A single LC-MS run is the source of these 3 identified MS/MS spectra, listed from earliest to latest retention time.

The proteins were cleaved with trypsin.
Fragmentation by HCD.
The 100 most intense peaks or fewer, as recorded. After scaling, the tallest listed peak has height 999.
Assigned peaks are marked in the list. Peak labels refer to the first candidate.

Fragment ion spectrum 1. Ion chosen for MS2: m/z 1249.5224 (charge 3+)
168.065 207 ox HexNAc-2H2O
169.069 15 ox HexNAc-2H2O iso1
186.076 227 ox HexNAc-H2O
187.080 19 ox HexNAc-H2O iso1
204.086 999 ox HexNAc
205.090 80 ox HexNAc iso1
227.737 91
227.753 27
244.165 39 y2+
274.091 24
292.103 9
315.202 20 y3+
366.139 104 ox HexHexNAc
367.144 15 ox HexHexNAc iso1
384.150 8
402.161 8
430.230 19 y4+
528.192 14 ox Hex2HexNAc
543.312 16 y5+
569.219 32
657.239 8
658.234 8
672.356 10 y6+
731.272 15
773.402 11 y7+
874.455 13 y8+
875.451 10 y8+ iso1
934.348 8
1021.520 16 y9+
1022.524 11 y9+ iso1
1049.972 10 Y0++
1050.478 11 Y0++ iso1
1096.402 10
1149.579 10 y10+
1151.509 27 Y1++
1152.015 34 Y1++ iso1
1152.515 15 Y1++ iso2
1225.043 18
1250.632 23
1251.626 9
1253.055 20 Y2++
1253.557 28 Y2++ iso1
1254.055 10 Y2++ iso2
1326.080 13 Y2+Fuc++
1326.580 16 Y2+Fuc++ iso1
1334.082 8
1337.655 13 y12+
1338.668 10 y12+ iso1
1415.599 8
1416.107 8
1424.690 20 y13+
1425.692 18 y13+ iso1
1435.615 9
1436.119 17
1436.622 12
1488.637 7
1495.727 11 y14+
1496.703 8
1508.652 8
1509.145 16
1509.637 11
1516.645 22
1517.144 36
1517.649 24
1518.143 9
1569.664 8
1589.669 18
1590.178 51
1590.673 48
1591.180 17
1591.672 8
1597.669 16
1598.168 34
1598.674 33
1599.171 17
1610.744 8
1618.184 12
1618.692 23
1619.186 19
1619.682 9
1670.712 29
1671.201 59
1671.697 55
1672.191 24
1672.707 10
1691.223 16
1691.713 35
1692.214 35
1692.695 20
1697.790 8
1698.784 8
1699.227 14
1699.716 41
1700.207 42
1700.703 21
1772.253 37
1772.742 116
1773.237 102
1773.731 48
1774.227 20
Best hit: GTNESDASSTQFTTEIDAPK plus an N-glycan near 1648 Da; its composition is open
Est. probability: 90%

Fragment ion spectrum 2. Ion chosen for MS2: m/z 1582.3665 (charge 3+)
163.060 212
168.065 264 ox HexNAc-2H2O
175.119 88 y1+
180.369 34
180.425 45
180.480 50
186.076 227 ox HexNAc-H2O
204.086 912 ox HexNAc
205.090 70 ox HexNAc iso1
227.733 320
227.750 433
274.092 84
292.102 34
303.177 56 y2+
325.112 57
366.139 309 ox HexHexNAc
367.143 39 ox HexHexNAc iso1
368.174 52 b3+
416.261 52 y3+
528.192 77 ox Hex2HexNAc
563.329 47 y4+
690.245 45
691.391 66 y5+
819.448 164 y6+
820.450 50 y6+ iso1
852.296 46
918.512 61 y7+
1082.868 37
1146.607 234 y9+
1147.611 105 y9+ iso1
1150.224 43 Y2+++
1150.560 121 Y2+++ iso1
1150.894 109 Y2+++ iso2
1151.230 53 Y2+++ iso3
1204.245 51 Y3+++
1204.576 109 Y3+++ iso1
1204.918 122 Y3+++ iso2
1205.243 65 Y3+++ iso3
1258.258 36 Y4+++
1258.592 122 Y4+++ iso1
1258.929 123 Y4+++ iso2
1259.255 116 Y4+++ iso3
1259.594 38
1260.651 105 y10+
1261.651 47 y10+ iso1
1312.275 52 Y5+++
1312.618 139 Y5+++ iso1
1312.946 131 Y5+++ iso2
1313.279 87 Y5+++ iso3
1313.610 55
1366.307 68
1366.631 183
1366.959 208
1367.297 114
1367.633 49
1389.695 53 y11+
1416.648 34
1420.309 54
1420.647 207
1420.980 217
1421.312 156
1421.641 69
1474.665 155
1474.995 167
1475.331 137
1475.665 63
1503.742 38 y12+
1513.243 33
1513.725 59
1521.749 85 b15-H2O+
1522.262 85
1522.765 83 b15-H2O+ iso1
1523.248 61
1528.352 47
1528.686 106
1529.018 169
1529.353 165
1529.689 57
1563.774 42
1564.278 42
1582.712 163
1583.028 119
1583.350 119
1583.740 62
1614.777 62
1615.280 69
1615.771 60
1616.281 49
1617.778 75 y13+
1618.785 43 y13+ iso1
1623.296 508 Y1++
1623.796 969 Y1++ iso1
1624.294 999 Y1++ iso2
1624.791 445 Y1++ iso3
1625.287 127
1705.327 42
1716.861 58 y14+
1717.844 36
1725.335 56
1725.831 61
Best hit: VMHGGANITGFQIVNNENPMVQQFIQR, glycosylated (about 1703 Da of glycan, composition uncertain)
Est. probability: 90%

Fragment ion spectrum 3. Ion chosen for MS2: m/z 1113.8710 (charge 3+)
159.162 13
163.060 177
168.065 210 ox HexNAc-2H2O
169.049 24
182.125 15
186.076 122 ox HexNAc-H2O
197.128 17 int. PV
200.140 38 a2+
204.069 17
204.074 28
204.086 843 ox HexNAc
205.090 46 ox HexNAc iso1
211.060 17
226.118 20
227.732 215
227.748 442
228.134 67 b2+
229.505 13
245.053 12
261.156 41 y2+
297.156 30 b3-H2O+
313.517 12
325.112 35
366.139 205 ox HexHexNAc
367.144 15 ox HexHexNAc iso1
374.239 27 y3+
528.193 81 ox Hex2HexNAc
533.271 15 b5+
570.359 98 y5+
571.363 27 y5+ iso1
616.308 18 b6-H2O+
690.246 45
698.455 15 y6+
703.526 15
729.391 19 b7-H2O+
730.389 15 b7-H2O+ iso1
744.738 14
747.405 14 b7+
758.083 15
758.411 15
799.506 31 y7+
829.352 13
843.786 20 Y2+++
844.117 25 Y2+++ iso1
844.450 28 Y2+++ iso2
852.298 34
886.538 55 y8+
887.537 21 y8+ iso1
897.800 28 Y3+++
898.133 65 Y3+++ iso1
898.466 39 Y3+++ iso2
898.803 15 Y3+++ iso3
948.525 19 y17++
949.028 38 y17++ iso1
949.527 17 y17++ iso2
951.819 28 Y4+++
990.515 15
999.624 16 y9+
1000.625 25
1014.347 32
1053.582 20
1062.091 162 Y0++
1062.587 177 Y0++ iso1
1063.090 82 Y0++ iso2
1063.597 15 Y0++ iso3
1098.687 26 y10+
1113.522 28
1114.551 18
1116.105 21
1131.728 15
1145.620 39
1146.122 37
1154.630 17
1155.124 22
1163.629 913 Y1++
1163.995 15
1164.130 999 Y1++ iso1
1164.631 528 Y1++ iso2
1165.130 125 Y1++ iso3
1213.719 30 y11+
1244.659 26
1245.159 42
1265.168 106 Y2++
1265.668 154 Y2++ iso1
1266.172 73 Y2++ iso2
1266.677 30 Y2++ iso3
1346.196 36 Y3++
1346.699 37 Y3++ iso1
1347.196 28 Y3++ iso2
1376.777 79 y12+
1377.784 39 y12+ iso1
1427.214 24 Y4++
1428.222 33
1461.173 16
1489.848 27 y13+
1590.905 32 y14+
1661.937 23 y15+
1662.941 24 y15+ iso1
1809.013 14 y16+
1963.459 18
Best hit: N[Glycan:HexNAc2Hex5]LSFATIYDVLSTKPVLNK
Est. probability: 90%